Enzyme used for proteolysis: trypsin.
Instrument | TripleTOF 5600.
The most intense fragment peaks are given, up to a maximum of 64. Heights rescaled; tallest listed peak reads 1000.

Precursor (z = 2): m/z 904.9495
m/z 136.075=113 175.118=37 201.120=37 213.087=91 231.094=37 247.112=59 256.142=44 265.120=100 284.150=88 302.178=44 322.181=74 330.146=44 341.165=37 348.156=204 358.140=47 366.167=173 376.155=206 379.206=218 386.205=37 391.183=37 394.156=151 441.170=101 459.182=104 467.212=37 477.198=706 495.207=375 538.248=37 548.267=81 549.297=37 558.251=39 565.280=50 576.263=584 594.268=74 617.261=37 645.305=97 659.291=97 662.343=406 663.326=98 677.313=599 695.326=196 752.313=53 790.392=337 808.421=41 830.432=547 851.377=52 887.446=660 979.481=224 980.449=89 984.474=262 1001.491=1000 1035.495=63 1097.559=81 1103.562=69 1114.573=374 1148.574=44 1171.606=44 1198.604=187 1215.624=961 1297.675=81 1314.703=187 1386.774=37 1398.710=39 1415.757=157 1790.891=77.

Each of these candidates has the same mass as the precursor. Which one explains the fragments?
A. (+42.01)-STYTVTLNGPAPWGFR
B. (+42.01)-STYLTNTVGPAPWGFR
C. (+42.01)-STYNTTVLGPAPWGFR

A, which is (+42.01)-STYTVTLNGPAPWGFR. Number of matched b and y ions: 19 for A, 11 for B and 11 for C.

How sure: 0.99
Assignments: imm(Y) 136.075, y1 175.118, int. TV 201.120, b2-H2O 213.087, b2 231.094, int. TY 265.120, y2 322.181, a3 366.167, b3-H2O 376.155, y3 379.206, int. TLNG 386.205, b3 394.156, a4 467.212, b4-H2O 477.198, b4 495.207, y4-NH3 548.267, y4 565.280, b5-H2O 576.263, b5 594.268, y5-NH3 645.305, y5 662.343, b6-H2O 677.313, b6 695.326, b7-H2O 790.392, b7 808.421, y7 830.432, y8 887.446, b9 979.481, y9-NH3 984.474, y9 1001.491, y10-NH3 1097.559, y10 1114.573, y11-NH3 1198.604, y11 1215.624, y12-NH3 1297.675, y12 1314.703, y13-NH3 1398.710, y13 1415.757